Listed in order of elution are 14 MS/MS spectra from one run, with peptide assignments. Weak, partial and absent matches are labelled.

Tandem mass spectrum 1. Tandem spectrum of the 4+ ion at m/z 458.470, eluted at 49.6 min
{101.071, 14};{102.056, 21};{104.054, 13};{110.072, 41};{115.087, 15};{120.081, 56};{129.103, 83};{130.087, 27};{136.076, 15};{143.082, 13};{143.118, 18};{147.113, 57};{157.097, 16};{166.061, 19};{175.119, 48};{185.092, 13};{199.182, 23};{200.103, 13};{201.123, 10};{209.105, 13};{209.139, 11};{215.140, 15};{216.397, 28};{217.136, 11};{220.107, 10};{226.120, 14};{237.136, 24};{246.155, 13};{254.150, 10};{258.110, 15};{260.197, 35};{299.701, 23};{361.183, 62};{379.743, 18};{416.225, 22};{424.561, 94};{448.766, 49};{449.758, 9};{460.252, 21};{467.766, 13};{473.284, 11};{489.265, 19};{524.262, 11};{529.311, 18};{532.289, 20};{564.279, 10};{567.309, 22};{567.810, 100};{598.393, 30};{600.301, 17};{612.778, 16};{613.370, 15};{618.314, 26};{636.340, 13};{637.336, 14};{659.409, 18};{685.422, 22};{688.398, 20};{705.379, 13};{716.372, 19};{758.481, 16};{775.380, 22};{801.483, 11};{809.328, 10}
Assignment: HAHGDQYKATDFVADR [90%]
Fragment ions:
175.119  y1
361.183  y3
460.252  y4
209.105  b2
809.328  b7
612.778  b11++
101.071  Q immonium
110.072  H immonium
120.081  F immonium
136.076  Y immonium
Probably mixed in: AADMLSGPR/2 at m/z 459.23, with b2 143.082, b3 258.110, y4 416.225, y5 529.311, y7 775.380

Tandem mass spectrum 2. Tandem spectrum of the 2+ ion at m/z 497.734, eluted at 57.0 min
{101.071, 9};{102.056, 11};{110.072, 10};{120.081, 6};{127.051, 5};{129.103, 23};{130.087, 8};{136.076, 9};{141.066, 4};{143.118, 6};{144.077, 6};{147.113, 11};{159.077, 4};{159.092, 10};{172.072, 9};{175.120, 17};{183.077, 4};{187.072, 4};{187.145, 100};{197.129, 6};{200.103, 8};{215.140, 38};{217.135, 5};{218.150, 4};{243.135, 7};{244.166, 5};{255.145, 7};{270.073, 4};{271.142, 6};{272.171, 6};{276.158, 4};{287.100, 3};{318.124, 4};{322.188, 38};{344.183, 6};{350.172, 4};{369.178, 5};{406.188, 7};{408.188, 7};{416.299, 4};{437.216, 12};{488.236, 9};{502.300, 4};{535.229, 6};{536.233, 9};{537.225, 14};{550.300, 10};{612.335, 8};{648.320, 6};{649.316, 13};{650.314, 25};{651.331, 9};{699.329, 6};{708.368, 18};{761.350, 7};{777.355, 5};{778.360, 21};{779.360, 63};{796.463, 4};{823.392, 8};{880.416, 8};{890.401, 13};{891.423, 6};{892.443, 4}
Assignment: NGDGTIDFR [99%]
Fragment ions:
175.120  y1
322.188  y2
437.216  y3
550.300  y4
708.368  y6
823.392  y7
880.416  y8
172.072  b2
287.100  b3
270.073  b3-NH3
144.077  a2
120.081  F immonium
Probably mixed in: TLEIEAC(cam)R/2 at m/z 496.25, with b2 215.140, b3 344.183, y3 406.188, y4 535.229, y6 777.355

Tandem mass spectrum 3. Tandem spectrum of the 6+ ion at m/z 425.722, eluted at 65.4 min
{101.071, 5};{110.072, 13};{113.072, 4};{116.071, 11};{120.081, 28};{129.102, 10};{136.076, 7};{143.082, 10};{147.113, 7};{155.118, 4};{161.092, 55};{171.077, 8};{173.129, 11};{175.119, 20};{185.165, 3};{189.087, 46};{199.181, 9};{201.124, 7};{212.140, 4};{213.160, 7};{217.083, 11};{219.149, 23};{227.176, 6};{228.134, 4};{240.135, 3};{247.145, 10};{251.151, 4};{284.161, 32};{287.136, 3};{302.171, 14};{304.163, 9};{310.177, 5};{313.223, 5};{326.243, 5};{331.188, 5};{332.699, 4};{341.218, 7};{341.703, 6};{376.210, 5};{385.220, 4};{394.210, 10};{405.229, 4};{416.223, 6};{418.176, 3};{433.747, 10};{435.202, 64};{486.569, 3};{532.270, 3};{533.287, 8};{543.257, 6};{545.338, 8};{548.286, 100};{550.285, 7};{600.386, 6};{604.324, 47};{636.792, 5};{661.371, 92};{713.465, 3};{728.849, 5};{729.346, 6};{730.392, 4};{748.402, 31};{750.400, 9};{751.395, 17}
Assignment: KPVDEYKDC(cam)HLAQVPSHTVVAR [90%]
Fragment ions:
175.119  y1
545.338  y5
341.703  y6++
228.134  y6+++
385.220  y7++
433.747  y8++
636.792  b10++
728.849  b12++
332.699  y6-H2O++
376.210  y7-H2O++
101.071  Q immonium
110.072  H immonium
136.076  Y immonium
729.346  b12++ iso1

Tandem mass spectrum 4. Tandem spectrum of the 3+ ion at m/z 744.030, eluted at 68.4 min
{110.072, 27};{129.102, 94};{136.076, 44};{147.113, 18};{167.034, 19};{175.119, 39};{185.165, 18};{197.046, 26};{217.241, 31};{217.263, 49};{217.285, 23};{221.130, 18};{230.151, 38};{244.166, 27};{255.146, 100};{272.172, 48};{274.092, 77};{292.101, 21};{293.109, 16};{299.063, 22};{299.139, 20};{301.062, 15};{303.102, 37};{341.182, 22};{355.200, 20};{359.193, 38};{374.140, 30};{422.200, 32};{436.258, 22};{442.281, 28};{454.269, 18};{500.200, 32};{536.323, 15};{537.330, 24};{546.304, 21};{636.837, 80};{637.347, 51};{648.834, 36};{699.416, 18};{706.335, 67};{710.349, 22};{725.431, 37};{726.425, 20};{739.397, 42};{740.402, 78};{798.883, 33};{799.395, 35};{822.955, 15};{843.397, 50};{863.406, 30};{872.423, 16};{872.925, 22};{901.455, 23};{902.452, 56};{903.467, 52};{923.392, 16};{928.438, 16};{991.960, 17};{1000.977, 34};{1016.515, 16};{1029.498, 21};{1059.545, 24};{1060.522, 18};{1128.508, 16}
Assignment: TKEQFGQDGPISVHC(cam)SAGVGR [99%]
Fragment ions:
175.119  y1
546.304  y6
706.335  y7
843.397  y8
422.200  y8++
1029.498  y10
648.834  y13++
798.883  y16++
872.423  y17++
1000.977  y19++
710.349  y20+++
230.151  b2
359.193  b3
863.406  y17-H2O++
991.960  y19-H2O++
341.182  b3-H2O
355.200  int. GPIS
110.072  H immonium
872.925  y17++ iso1

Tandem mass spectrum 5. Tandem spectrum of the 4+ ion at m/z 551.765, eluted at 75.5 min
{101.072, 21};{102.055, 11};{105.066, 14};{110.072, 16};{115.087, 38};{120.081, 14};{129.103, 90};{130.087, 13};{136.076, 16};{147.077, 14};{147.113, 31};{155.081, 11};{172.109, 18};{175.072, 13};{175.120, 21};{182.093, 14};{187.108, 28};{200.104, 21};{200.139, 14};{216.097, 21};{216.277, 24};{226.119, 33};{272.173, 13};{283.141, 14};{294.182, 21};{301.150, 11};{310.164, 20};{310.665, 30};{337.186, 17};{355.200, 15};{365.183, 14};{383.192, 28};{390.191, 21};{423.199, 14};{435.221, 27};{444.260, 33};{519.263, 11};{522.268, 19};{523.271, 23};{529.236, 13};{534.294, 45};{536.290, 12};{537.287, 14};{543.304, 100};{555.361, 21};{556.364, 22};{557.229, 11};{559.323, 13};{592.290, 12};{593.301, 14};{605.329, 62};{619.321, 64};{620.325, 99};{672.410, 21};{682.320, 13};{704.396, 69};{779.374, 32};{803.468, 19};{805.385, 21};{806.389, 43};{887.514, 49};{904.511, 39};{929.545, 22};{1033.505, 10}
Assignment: AKPPEEC(cam)KENELPYGWEK [90%]
Fragment ions:
147.113  y1
519.263  y4
682.320  y5
779.374  y6
390.191  y6++
200.139  b2
129.103  y1-H2O
130.087  y1-NH3
102.055  E immonium
136.076  Y immonium

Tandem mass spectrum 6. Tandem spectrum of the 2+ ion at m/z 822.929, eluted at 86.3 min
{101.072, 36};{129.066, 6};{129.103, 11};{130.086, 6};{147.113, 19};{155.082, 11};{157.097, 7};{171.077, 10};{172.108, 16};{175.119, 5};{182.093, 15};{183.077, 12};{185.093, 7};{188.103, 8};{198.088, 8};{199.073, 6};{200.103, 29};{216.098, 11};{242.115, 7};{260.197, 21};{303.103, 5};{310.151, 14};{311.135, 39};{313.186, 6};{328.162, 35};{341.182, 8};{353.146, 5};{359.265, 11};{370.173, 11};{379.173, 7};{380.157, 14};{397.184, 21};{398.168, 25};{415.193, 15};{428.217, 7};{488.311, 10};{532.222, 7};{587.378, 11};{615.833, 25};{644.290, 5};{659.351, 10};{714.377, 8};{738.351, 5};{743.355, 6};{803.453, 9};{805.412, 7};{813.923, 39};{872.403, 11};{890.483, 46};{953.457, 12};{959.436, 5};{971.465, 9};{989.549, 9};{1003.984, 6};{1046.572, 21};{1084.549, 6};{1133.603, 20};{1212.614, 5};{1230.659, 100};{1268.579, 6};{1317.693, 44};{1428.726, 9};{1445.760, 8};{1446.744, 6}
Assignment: QAQSPSGVSSEVEVLK [99%]
Fragment ions:
147.113  y1
260.197  y2
359.265  y3
488.311  y4
587.378  y5
803.453  y7
890.483  y8
989.549  y9
1046.572  y10
1133.603  y11
1230.659  y12
615.833  y12++
1317.693  y13
659.351  y13++
1445.760  y14
200.103  b2
328.162  b3
415.193  b4
129.103  y1-H2O
130.086  y1-NH3
1428.726  y14-NH3
714.377  y14-H2O++
182.093  b2-H2O
183.077  b2-NH3
310.151  b3-H2O
311.135  b3-NH3
397.184  b4-H2O
398.168  b4-NH3
738.351  b8-NH3
1268.579  b13-H2O
101.072  a1
172.108  a2
813.923  prec-H2O++
157.097  int. GV
185.093  int. SP
188.103  int. QS-CO
198.088  int. QS-H2O
216.098  int. QS
242.115  int. PSG
341.182  int. PSGV
428.217  int. PSGVS

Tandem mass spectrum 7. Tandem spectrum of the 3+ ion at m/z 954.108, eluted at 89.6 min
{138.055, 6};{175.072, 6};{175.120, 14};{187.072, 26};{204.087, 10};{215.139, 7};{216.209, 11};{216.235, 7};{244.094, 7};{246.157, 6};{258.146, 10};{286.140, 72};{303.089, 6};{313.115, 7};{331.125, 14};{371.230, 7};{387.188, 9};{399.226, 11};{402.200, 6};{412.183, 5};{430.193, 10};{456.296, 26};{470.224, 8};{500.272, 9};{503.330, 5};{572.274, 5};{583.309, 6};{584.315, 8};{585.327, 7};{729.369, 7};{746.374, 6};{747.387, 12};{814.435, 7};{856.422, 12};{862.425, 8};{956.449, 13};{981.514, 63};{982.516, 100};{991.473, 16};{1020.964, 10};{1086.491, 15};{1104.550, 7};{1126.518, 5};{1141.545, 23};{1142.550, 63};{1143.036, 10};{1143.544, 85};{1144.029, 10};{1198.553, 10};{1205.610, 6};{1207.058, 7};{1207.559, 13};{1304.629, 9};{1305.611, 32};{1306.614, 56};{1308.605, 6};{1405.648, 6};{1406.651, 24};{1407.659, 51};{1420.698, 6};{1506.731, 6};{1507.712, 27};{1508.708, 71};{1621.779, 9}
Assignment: SSSSVQLMESSESTNTTIEDEDTKVR [99%]
Fragment ions:
175.120  y1
503.330  y4
747.387  y6
862.425  y7
991.473  y8
1104.550  y9
1205.610  y10
1420.698  y12
956.449  y17++
1020.964  y18++
1086.491  y19++
1143.036  y20++
1207.058  y21++
175.072  b2
1198.553  y21-NH3++
244.094  b3-H2O
331.125  b4-H2O
430.193  b5-H2O
1207.559  y21++ iso1
Probably mixed in: GEVITTYC(cam)PANNEPIAR/2 at m/z 952.97, with b2 187.072, y2 246.157, b3 286.140, b4 399.226, y4 456.296, b5 500.272, y9 981.514, y10 1141.545

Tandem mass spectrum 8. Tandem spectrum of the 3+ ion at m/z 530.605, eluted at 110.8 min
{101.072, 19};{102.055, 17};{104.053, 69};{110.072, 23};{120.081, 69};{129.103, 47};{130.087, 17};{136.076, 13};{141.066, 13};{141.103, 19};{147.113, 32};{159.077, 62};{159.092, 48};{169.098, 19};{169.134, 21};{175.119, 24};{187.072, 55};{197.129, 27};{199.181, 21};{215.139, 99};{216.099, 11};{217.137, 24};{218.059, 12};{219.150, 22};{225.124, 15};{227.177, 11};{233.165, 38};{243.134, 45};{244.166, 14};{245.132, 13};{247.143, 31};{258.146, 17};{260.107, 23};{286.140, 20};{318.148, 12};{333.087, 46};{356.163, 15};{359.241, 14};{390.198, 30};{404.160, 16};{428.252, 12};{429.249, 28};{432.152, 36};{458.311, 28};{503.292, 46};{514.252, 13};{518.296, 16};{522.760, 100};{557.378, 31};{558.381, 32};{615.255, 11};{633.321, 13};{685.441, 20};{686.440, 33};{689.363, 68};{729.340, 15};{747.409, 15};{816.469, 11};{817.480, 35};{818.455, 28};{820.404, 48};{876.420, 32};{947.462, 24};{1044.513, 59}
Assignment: DAVFIPAGWDNEKK [99%]
Fragment ions:
147.113  y1
518.296  y4
633.321  y5
876.420  y7
947.462  y8
1044.513  y9
522.760  y9++
187.072  b2
286.140  b3
129.103  y1-H2O
130.087  y1-NH3
514.252  y9-NH3++
159.077  a2
258.146  a3
429.249  int. FIPA
102.055  E immonium
120.081  F immonium
159.092  W immonium
Probably mixed in: ELMQVVLAR/2 at m/z 529.81, with y1 175.119, b2 243.134, y3 359.241, y4 458.311, y5 557.378, y6 685.441

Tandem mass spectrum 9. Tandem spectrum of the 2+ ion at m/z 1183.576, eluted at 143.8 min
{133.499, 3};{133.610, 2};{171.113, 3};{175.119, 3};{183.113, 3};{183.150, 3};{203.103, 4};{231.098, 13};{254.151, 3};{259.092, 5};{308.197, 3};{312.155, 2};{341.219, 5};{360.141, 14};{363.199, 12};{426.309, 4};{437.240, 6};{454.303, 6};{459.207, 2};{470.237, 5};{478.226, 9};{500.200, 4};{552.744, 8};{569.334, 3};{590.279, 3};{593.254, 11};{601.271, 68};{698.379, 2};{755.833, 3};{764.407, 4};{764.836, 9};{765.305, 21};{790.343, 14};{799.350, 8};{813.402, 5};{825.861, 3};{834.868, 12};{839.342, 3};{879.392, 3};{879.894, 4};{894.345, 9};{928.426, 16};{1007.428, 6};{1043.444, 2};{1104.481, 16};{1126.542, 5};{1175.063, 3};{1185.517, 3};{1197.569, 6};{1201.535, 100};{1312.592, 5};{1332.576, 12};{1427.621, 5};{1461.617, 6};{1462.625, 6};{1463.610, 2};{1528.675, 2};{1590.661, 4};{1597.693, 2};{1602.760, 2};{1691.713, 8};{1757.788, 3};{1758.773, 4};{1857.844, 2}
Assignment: RTPDGTENGDFLALDLGGTNFR [60%]
Fragment ions:
175.119  y1
764.407  y7
470.237  b4
928.426  b9
1043.444  b10
1602.760  b15
1175.063  prec-NH3++
Probably mixed in: LGLGIDEDDPTADDTSAAVTEEMPPLEGDDDTSR/3 at m/z 1183.19, with b2 171.113, b4 341.219, y3 363.199, b5 454.303, y4 478.226, b6 569.334, y5 593.254, b7 698.379, y7 765.305, b8 813.402, y8 894.345, y9 1007.428, y10 1104.481, b12 1197.569, y11 1201.535, b13 1312.592, y12 1332.576, b14 1427.621, y13 1461.617, b15 1528.675, y14 1590.661, y15 1691.713, b18 1757.788

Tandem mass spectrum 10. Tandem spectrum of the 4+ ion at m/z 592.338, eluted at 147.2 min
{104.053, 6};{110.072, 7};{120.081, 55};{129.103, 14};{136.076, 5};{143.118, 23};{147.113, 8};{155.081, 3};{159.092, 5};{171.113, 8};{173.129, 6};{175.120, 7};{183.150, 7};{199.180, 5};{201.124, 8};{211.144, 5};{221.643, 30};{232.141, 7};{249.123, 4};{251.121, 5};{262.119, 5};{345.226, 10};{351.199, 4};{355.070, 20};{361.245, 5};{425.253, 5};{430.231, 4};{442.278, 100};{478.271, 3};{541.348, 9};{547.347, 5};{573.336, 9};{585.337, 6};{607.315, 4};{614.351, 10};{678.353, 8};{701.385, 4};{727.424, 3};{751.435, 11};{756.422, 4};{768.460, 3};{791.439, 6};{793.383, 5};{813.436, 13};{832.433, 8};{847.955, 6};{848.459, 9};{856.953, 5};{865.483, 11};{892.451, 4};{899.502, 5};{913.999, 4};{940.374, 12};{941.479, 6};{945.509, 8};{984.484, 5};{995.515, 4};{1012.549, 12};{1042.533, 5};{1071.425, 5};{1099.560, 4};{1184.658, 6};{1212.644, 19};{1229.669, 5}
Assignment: ISVREPMQTGIKAVDSLVPIGR [99%]
Fragment ions:
175.120  y1
232.141  y2
345.226  y3
442.278  y4
221.643  y4++
541.348  y5
201.124  b2
585.337  b5
813.436  b7
1042.533  b9
1099.560  b10
1212.644  b11
856.953  b16++
425.253  y4-NH3
847.955  b16-H2O++
173.129  a2
183.150  int. PI-CO
211.144  int. PI
104.053  M immonium
848.459  b16-H2O++ iso1
Probably mixed in: GIFNGFSVTLK/2 at m/z 591.83, with y1 147.113, b2 171.113, y3 361.245, y5 547.347, y7 751.435, y8 865.483, y9 1012.549

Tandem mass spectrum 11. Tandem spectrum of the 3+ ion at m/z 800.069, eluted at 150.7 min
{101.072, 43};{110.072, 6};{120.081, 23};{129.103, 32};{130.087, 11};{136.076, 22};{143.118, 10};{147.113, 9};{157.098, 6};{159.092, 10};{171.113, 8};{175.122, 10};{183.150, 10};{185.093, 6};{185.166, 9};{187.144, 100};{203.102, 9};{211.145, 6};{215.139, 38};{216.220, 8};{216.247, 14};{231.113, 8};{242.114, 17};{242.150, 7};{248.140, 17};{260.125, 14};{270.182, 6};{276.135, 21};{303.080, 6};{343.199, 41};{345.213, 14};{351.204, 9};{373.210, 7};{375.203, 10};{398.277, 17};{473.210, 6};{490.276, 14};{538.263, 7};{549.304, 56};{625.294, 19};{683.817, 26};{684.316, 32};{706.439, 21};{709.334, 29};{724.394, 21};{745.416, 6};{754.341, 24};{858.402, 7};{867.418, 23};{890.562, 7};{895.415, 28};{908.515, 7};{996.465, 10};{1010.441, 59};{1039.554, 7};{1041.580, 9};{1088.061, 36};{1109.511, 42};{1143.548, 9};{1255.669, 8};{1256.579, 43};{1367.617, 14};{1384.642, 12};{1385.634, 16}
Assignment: KVAVPYSPAAGVDFELESFSER [90%]
Fragment ions:
175.122  y1
538.263  y4
625.294  y5
754.341  y6
867.418  y7
996.465  y8
1143.548  y9
398.277  b4
745.416  b7
373.210  b7++
1041.580  b11
1255.669  b13
211.145  b2-NH3
120.081  F immonium
136.076  Y immonium

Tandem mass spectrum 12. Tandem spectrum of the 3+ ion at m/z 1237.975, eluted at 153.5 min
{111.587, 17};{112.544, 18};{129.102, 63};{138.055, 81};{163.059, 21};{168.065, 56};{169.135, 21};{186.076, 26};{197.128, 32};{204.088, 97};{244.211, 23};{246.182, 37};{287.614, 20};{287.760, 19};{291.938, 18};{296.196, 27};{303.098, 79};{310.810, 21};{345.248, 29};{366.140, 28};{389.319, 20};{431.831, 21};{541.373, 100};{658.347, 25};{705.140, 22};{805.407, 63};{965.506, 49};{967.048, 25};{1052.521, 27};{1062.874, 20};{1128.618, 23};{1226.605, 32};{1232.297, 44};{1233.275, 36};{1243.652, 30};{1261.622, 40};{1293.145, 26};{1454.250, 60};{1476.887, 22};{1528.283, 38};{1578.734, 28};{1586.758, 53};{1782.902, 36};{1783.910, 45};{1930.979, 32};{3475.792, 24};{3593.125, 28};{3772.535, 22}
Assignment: KLGTEEFPLIDQTFYPNHKEMLSSTTYPVVVK [90%]
Fragment ions:
246.182  y2
345.248  y3
541.373  y5
965.506  y17++
1454.250  y25++
658.347  b6
805.407  b7
1128.618  b10
1243.652  b11
1782.902  b15
129.102  y1-H2O
1226.605  y21-NH3++
1783.910  y31-NH3++
1232.297  prec-NH3+++
296.196  int. PVV

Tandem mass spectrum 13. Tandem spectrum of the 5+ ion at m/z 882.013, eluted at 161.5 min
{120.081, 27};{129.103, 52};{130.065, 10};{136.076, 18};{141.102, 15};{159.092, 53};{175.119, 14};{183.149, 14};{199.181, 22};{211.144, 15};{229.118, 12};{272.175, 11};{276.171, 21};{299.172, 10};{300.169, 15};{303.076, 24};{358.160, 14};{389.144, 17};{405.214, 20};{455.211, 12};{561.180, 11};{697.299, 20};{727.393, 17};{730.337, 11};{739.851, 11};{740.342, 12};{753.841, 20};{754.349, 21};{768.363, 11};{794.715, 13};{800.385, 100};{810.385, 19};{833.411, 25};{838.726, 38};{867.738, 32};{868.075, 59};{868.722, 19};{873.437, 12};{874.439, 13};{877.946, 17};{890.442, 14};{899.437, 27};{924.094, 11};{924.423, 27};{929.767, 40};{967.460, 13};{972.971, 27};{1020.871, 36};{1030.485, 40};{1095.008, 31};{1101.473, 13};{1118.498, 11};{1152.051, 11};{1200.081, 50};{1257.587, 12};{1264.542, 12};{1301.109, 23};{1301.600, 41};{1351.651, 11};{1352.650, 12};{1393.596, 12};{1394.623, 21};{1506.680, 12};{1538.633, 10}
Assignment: FKEPPAYGPMC(cam)DILWSDPLEDFGNEKTQEHFTHNTVR [90%]
Fragment ions:
175.119  y1
899.437  y15++
972.971  y16++
1030.485  y17++
1095.008  y18++
730.337  y18+++
1200.081  y20++
800.385  y20+++
1257.587  y21++
838.726  y21+++
1301.109  y22++
867.738  y22+++
929.767  y23+++
967.460  y24+++
276.171  b2
405.214  b3
890.442  b8
1393.596  b12
697.299  b12++
1506.680  b13
753.841  b13++
810.385  b14++
1351.651  y11-H2O
183.149  int. PL-CO
211.144  int. PL
229.118  int. DI
272.175  int. LW-CO
300.169  int. LW
358.160  int. LED
389.144  int. WSD
120.081  F immonium
136.076  Y immonium
159.092  W immonium
754.349  b13++ iso1
868.075  y22+++ iso1
1301.600  y22++ iso1
1352.650  y11-H2O iso1

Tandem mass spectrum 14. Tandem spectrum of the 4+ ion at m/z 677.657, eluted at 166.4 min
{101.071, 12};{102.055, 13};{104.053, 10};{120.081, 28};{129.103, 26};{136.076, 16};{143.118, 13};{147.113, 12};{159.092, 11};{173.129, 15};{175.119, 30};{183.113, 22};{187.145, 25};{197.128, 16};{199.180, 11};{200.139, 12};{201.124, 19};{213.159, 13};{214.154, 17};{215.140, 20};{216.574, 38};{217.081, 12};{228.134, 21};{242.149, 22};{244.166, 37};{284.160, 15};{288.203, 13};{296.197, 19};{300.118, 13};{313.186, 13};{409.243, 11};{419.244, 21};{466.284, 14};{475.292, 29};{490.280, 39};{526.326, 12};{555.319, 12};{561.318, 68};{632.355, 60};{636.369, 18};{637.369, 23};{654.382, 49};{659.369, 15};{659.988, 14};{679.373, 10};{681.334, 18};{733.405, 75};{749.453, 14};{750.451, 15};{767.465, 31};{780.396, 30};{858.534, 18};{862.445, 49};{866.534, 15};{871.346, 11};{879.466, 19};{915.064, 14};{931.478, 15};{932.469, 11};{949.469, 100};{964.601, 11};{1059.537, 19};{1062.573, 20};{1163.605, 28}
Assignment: LSHANSAVVLSAVKVLMKFLELLPK [90%]
Fragment ions:
147.113  y1
244.166  y2
858.534  y15++
915.064  y16++
964.601  y17++
201.124  b2
681.334  b7
780.396  b8
879.466  b9
129.103  y1-H2O
183.113  b2-H2O
862.445  b9-NH3
1062.573  b11-NH3
173.129  a2
102.055  E immonium
104.053  M immonium
120.081  F immonium
Probably mixed in: QLALEVIVTLSETAAAMLR/3 at m/z 677.05, with y1 175.119, b2 242.149, y2 288.203, b3 313.186, y3 419.244, y4 490.280, y5 561.318, y6 632.355, b6 654.382, y7 733.405, b7 767.465, b8 866.534, y11 1163.605

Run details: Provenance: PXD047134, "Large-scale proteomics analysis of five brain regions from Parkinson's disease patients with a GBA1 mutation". The sample material stems from Homo sapiens. Sample details: material: brain tissue; clinical group: idiopathic Parkinson's disease. The digestion used trypsin. MS2 spectra: HCD, acquired on Q Exactive HF.